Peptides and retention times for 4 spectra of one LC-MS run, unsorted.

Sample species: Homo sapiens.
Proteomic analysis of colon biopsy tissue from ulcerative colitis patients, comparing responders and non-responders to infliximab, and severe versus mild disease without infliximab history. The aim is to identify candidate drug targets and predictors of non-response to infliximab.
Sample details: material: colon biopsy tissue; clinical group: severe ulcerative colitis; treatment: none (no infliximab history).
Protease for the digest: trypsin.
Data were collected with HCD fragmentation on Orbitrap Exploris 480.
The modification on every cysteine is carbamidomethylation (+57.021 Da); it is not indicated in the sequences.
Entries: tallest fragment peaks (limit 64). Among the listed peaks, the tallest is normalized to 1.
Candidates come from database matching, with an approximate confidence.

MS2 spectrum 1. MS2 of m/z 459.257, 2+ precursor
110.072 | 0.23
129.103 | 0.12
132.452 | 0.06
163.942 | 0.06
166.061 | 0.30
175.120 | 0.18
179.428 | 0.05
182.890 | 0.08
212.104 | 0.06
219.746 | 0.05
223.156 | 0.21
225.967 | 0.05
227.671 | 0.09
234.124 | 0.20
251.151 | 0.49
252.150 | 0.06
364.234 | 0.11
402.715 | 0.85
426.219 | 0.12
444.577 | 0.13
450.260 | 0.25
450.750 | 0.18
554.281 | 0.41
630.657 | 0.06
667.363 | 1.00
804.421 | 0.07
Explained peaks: 667.363 -> y5; 402.715 -> y6++; 251.151 -> b2; 554.281 -> y4; 110.072 -> Imm-H; 223.156 -> a2; 175.120 -> y1; 426.219 -> y3; 364.234 -> b3; 804.421 -> y6
Candidate sequences:
  IHLQHNR, probability 99%
tR = 3.2 min

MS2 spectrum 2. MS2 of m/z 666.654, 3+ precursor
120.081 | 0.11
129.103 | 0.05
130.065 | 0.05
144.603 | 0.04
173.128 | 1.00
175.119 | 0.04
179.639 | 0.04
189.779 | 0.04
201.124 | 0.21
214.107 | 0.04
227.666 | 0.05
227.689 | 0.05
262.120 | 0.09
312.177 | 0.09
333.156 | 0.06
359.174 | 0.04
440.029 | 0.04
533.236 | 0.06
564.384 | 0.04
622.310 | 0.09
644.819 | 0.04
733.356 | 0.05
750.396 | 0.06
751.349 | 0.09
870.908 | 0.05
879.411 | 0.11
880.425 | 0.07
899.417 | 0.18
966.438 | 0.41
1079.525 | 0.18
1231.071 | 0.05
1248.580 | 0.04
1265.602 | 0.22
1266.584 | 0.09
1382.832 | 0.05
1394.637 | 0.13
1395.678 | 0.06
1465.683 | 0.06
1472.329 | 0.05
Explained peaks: 173.128 -> a2; 966.438 -> y7; 1265.602 -> y9; 201.124 -> b2; 899.417 -> y15++; 1079.525 -> y8; 1394.637 -> y10; 120.081 -> Imm-F; 879.411 -> y6; 312.177 -> y2; 262.120 -> int. GGF; 751.349 -> y5; 622.310 -> y4; 333.156 -> int. GGFA; 1465.683 -> y11; 870.908 -> y14++; 733.356 -> b8; 1248.580 -> y9-NH3; 175.119 -> y1
Candidate sequences:
  SLGGFAAEWLSQEYFHR, probability 99%
tR = 78.8 min

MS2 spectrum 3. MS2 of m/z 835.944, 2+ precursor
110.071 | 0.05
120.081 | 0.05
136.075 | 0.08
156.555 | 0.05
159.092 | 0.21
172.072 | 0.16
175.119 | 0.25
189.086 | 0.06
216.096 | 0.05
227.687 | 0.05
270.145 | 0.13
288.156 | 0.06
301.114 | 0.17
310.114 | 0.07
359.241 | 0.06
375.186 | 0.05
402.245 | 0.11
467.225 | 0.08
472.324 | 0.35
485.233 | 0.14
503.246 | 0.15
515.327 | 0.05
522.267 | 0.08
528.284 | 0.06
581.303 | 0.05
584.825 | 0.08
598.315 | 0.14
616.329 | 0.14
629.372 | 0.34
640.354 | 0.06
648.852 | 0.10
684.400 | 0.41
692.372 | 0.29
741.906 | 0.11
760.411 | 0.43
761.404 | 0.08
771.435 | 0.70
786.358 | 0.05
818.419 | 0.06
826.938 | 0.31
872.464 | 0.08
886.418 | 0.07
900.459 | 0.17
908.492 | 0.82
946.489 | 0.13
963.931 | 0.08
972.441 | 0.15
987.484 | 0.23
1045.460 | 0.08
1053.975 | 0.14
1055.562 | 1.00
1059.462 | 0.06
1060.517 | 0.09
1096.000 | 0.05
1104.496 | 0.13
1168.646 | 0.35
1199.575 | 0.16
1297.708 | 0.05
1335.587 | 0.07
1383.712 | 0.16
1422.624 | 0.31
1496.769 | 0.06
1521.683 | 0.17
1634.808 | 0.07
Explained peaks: 1055.562 -> y9; 908.492 -> y8; 771.435 -> y7; 684.400 -> y6; 472.324 -> y4; 1168.646 -> y10; 826.938 -> parent-H2O++; 692.372 -> y12++; 175.119 -> y1; 987.484 -> b9; 900.459 -> b8; 1199.575 -> b11; 503.246 -> b5; 485.233 -> b5-H2O; 598.315 -> b6-H2O; 616.329 -> b6; 270.145 -> b3-H2O; 741.906 -> y13++; 648.852 -> y11++; 584.825 -> y10++; 872.464 -> a8; 189.086 -> b2; 359.241 -> y3; 528.284 -> y9++; 1496.769 -> b14; 288.156 -> b3; 375.186 -> b4; 110.071 -> Imm-H; 120.081 -> Imm-F; 216.096 -> int. SQ
Candidate sequences:
  TSVSQIFHSPDLAIR, probability 99%
tR = 67.0 min

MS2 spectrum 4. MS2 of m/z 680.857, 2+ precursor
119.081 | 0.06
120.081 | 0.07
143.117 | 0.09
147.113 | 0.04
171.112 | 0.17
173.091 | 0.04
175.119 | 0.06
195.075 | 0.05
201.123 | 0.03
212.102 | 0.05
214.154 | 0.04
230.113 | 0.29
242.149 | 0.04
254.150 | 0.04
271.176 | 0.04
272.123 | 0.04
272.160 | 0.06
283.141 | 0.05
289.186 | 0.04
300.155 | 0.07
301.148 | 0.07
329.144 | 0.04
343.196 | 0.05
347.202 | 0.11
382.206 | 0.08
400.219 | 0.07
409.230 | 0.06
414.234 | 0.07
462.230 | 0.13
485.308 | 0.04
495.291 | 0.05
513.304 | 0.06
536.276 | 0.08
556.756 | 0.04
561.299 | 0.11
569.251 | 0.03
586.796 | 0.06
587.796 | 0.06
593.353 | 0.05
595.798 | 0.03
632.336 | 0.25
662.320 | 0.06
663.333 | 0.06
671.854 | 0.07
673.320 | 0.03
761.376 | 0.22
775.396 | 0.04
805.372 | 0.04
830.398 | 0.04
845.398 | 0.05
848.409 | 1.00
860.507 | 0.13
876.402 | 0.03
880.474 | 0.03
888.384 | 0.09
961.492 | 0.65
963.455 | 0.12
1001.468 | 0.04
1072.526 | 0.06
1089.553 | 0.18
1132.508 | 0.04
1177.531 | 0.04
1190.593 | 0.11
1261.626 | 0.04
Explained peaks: 848.409 -> y8; 961.492 -> y9; 230.113 -> int. TQ; 632.336 -> y6; 761.376 -> y7; 1089.553 -> y10; 171.112 -> b2; 462.230 -> y4; 347.202 -> y3; 561.299 -> y5; 1190.593 -> y11; 143.117 -> a2; 382.206 -> b4-H2O; 536.276 -> y10-H2O++; 300.155 -> int. EAV; 671.854 -> parent-H2O++; 400.219 -> b4; 414.234 -> int. ATQL; 301.148 -> int. ATQ; 272.160 -> b3; 1072.526 -> y10-NH3; 175.119 -> y1; 513.304 -> b5; 586.796 -> y11-H2O++; 283.141 -> int. ATQ-H2O; 495.291 -> b5-H2O; 212.102 -> int. TQ-H2O; 343.196 -> int. TQL; 254.150 -> b3-H2O; 485.308 -> a5; 830.398 -> y8-H2O; 242.149 -> int. QL; 173.091 -> int. AT; 214.154 -> int. QL-CO; 1261.626 -> y12; 595.798 -> y11++; 201.123 -> int. LS
Candidate sequences:
  VATQLSEAVDATR, probability 99%
tR = 30.0 min